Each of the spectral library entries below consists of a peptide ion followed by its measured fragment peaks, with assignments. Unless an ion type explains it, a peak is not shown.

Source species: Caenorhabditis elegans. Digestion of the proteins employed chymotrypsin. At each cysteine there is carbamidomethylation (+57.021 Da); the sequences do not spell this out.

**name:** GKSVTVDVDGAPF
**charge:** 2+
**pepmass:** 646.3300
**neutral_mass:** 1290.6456
#质荷比;相对强度 [%];归属
120.081;3.0;immonium F
166.086;5.6;y1
186.124;4.2;b2
226.119;2.9;GAP internal
263.139;100.0;y2
334.176;2.7;y3
473.274;2.7;b5
554.331;2.7;b6-H2O
687.371;3.1;b7
958.487;2.3;b10
1011.511;4.9;b11-H2O
1029.523;7.0;b11
Conf.: high

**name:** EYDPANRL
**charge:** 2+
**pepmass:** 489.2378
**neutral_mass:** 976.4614
#质荷比;相对强度 [%];归属
102.055;2.1;a1
136.076;13.0;immonium Y
185.092;2.7;DP-CO internal
213.087;1.6;DP internal
265.118;18.6;a2
275.103;10.3;b2-H2O
279.098;1.8;YD internal
288.203;2.1;y2
390.129;2.2;b3-H2O
402.246;8.9;y3
439.240;3.8;PANR internal
473.283;22.0;y4
553.310;6.6;y5-NH3
570.336;100.0;y5
685.362;7.5;y6
Conf.: high

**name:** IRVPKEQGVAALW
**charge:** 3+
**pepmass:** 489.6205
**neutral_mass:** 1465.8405
#质荷比;相对强度 [%];归属
159.092;54.0;immonium W
205.097;100.0;y1
228.135;8.9;GVA internal
253.166;26.5;b2-NH3
270.193;26.8;b2
318.181;10.0;y2
341.267;10.6;a3
369.262;36.4;b3
594.410;16.0;b5
723.453;19.8;b6
851.511;16.6;b7
908.534;22.3;b8
1060.630;13.3;b10-H2O
1121.682;34.2;a11
1131.666;14.6;b11-H2O
1149.677;10.2;b11
Conf.: high

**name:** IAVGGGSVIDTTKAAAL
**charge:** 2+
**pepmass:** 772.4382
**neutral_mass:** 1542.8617
#质荷比;相对强度 [%];归属
157.134;32.1;a2
185.129;100.0;b2
203.139;10.4;y2
214.119;7.6;VGG internal
230.150;9.3;TK internal
259.105;7.2;GGGS internal
284.198;6.8;b3
285.156;7.7;AVGG internal
342.215;8.7;KAAA internal
443.262;10.8;y9-H2O++
473.310;15.5;y5
524.285;11.2;b7-H2O
574.358;11.0;y6
675.406;11.4;y7
790.434;21.1;y8
903.519;21.2;y9
1089.617;7.2;y11
1260.685;29.7;y14
Conf.: high